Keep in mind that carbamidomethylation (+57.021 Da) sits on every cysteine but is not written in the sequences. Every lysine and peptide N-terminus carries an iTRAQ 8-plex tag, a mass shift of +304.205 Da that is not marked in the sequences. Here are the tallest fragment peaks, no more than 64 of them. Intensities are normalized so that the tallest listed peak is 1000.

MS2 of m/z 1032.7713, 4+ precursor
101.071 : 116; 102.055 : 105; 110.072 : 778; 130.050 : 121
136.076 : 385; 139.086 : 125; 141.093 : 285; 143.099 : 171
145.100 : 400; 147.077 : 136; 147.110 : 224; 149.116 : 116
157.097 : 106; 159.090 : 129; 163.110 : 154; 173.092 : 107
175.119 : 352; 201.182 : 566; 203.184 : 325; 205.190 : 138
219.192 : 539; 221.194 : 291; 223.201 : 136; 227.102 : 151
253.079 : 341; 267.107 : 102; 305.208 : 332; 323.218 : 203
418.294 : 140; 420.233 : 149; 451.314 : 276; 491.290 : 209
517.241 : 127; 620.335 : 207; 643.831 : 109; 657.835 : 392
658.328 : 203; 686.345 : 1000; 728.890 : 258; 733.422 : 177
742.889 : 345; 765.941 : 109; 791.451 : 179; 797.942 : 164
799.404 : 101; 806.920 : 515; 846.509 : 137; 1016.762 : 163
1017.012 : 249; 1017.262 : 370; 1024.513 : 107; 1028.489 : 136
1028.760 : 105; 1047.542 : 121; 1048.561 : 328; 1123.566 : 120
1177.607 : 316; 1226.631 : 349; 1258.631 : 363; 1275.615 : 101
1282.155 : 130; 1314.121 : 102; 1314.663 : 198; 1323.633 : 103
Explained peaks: 101.071: imm. Q, 102.055: imm. E, 110.072: imm. H, 136.076: imm. Y, 159.090: imm. W, 175.119: y1, 267.107: internal-EH, 491.290: b1, 620.335: b2, 657.835: b8^2, 686.345: b9^2, 733.422: b3, 742.889: b10^2, 765.941: y10-CH4SO^2, 797.942: y10^2, 806.920: b11^2, 846.509: b4, 1047.542: y8, 1048.561: b6, 1177.607: b7, 1226.631: y19-CH4SO^2, 1258.631: y19^2, 1314.663: b8
Best match: WEIISDEHGIQPTGEYTGTDKDLM[Oxidation]ELQLER (probable, 90%)
Elemental formula: C166[13C]14H283N45[15N]2O61S
Calculated mass: 4127.0619 Da
Error: -1.4 ppm
Cleavages seen: 13 of 29
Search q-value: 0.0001
Neutral mass: 4127.056 Da

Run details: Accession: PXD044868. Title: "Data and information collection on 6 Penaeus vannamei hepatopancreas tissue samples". Material from Penaeus vannamei was analysed. Conditions of this sample: material: hepatopancreas; treatment: white spot syndrome virus infection; time: 12 h post infection. The protease here was trypsin. Spectra from Q Exactive HF.